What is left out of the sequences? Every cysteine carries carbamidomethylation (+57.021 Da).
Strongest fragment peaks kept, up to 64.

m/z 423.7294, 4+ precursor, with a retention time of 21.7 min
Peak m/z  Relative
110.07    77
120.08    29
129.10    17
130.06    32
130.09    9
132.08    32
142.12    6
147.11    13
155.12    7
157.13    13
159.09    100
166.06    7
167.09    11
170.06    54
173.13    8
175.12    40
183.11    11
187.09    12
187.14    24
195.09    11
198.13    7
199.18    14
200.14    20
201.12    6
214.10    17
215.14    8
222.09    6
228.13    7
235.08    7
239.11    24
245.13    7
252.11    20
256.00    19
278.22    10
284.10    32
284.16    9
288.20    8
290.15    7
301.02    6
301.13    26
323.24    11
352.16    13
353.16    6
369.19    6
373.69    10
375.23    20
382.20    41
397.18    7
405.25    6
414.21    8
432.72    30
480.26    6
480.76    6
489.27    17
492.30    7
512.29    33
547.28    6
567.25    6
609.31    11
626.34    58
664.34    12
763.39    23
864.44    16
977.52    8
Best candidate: WNLSTILTHNHSLR (0.99)
PTMs: none | Elemental formula: C75H118N24O21 | Error: -1.1 ppm | Explained intensity: 62% | Bonds covered: 10 of 13 | Observed mass: 1690.888 Da | Order taken from the database: W1-N2, S4-I6
Peak labels: 110.07 [Imm-H], 159.09 [Imm-W], 173.13 [LS-CO internal], 175.12 [y1+], 183.11 [LS-H2O internal], 187.14 [TI-CO internal], 200.14 [NL-CO internal], 201.12 [LS internal], 215.14 [TI internal], 228.13 [NL internal], 239.11 [TH internal], 252.11 [HN internal], 284.10 [b2-NH3+], 288.20 [y2+], 301.13 [b2+], 353.16 [THN internal], 373.69 [y6-NH3++], 375.23 [y3+], 382.20 [y6++], 397.18 [b3-NH3+], 414.21 [b3+], 432.72 [y7++], 480.26 [y8-H2O++], 480.76 [y8-NH3++], 489.27 [y8++], 512.29 [y4+], 609.31 [y5-NH3+], 626.34 [y5+], 763.39 [y6+], 864.44 [y7+], 977.52 [y8+]

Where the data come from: Organism: Mus musculus. Protein digestion was performed with trypsin. Fragmentation: HCD; instrument: Q Exactive HF.